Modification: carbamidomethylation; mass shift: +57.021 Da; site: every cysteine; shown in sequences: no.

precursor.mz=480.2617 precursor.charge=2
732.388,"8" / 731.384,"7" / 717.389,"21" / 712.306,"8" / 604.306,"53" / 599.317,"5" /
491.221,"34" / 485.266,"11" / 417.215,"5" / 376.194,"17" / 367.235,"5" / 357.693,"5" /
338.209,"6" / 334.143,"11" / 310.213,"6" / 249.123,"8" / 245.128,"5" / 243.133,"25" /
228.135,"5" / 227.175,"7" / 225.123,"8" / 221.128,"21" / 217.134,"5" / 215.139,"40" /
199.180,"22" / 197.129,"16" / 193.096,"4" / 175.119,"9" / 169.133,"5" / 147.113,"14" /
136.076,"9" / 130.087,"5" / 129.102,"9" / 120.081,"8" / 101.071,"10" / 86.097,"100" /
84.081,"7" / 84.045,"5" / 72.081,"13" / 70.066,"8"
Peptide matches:
* ELILDNSR: confident
Formula: C40H70N12O15; Calculated monoisotopic mass: 958.5084 Da; Bonds covered: 5 of 7; From protein: Acidic leucine-rich nuclear phosphoprotein 32 family member A (PSYICH_LOCUS9993, A0A9P0CW94); Location: 19-26; Precursor neutral mass: 958.509 Da; Residues whose order the peaks leave open: E1-L2, N6-S7
Peak assignments:
- 84.045: Imm-E-H2O
- 86.097: Imm-L/I
- 175.119: y_1
- 199.180: int(LI-CO)
- 215.139: a_2
- 225.123: b_2-H2O
- 227.175: int(LI)
- 243.133: b_2
- 245.128: y_2-NH3
- 338.209: b_3-H2O
- 376.194: y_3
- 491.221: y_4
- 604.306: y_5
- 717.389: y_6

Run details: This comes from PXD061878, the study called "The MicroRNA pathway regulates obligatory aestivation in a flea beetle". Source species: Psylliodes chrysocephalus. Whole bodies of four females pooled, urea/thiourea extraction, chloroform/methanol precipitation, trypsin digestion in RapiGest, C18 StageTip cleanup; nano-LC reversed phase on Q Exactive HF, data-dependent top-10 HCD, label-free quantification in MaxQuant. Sample conditions: material: whole body, adult females (pool of 4). Protease used: trypsin. Tandem mass spectra were obtained by HCD.